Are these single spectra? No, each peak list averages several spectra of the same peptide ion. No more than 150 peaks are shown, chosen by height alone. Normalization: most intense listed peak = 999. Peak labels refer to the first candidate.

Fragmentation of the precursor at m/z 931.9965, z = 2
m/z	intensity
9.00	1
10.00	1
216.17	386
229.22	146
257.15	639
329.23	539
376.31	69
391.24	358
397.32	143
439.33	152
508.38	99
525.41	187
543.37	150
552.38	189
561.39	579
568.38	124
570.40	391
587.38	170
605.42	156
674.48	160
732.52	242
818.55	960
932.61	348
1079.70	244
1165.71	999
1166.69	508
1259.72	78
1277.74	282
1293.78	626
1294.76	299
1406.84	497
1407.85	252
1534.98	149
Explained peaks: 391.24 y3; 561.39 y5; 674.48 y6; 818.55 y8; 1165.71 y11; 1293.78 y12; 1406.84 y13; 1534.98 y14; 329.23 b3; 570.40 b5; 543.37 y5-H2O; 439.33 b4-H2O; 552.38 b5-H2O; 1166.69 y11 isotope; 1294.76 y12 isotope; 1407.85 y13 isotope
Match: SLQQLQSFLSGLVADEK (confidence 0.99)
PTMs: none
Chemical formula: C82H135N21O28
Calculated monoisotopic mass: 1861.9785 Da
Intensity explained: 67%
Residues whose order the peaks leave open: S1-Q3, S7-L9, S10-G11, V13-A14, D15-K17

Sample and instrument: Material from Zea mays was analysed. Fragment ions were generated by HCD. Fragments were measured at unit resolution, so match them within 0.5 m/z.